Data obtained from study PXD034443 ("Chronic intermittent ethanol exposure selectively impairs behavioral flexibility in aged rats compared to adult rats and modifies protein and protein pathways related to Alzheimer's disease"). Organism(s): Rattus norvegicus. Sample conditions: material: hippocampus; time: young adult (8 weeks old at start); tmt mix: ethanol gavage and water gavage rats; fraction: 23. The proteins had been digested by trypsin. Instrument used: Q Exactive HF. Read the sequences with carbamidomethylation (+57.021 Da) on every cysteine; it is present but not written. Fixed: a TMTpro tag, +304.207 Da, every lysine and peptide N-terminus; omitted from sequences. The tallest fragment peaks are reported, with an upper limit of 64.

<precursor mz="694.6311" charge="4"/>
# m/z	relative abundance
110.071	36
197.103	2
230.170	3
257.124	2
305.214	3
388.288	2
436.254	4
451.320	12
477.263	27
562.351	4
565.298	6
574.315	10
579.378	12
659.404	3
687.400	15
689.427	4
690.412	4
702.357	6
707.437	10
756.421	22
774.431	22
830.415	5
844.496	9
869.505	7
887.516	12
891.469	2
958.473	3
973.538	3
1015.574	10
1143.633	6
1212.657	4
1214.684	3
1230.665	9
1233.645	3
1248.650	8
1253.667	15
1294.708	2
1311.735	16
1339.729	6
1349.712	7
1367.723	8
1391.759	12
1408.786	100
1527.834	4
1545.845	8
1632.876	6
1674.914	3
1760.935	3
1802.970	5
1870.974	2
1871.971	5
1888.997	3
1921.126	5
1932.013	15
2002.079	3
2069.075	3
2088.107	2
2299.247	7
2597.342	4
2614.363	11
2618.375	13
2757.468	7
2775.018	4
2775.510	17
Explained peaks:
| m/z | ion |
|---|---|
| 451.320 | y1 |
| 579.378 | y2 |
| 707.437 | y3 |
| 844.496 | y4 |
| 973.538 | y5 |
| 1214.684 | y7 |
| 1311.735 | y8 |
| 1408.786 | y9 |
| 1545.845 | y10 |
| 1632.876 | y11 |
| 1760.935 | y12 |
| 1888.997 | y13 |
| 2002.079 | y14 |
| 2299.247 | y17 |
| 477.263 | b2 |
| 574.315 | b3 |
| 687.400 | b4 |
| 774.431 | b5 |
| 887.516 | b6 |
| 1015.574 | b7 |
| 1143.633 | b8 |
| 1230.665 | b9 |
| 1367.723 | b10 |
| 1674.914 | b13 |
| 1802.970 | b14 |
| 1932.013 | b15 |
| 2069.075 | b16 |
| 562.351 | y2-17 |
| 689.427 | y3-18 |
| 690.412 | y3-17 |
| 1294.708 | y8-17 |
| 1391.759 | y9-17 |
| 1527.834 | y10-18 |
| 1870.974 | y13-18 |
| 1871.971 | y13-17 |
| 756.421 | b5-18 |
| 869.505 | b6-18 |
| 1212.657 | b9-18 |
| 1349.712 | b10-18 |
| 659.404 | a4 |
| 1339.729 | a10 |
| 2775.510 | precursor |
| 257.124 | QQ internal |
| 436.254 | PPLQ internal |
| 565.298 | PPLQE internal |
| 702.357 | PPLQEH internal |
| 110.071 | imm H |
| 305.214 | intact tag |
Leading candidate: GDPLSLQQSHPPLQEHQQK
Confidence in the match: firm
Mass error: -0.3 ppm
Share of listed intensity explained: 85%
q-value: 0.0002
Precursor neutral mass: 2774.495 Da